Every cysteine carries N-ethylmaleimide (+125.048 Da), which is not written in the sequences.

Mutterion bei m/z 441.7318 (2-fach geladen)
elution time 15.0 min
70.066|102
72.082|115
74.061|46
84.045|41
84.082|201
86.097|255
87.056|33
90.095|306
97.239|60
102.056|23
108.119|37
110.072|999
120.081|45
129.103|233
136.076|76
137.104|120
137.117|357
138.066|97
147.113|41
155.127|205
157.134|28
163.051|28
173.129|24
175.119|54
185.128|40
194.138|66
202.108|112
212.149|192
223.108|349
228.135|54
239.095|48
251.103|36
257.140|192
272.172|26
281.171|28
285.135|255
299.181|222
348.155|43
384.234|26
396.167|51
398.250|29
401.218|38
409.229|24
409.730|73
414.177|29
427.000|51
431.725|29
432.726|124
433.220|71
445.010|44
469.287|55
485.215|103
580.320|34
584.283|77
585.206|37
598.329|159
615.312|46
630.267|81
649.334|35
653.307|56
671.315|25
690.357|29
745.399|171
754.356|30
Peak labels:
imm. P	70.066
imm. T	74.061
imm. K-17	84.082
imm. F	120.081
y1	175.119
y2	272.172
precursor-64^2	409.730
precursor-18^2	432.726
precursor-17^2	433.220
y5	653.307
y6-64	690.357
y6	754.356
Match: KTSM[Oxidation]FPR [0.90]
Modified residues: oxidation on M4; Formula: C38H63N11O11S; Calculated mass: 881.4429 Da; Mass error: +6.9 ppm; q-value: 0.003; Protein match: Aspartate--tRNA ligase, cytoplasmic (AspRS, Q7K0E6); Species: Drosophila melanogaster; Neutral mass: 881.449 Da; Order taken from the database: S3-F5

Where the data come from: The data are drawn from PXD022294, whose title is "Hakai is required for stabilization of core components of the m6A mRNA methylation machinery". Derived from Drosophila melanogaster. The sample: strain: S2R+; material: cells; silac mix: Hakai knockdown (heavy) vs lacZ control knockdown (light), forward. Enzyme used for proteolysis: trypsin. Run on Q Exactive Plus, fragmented with HCD.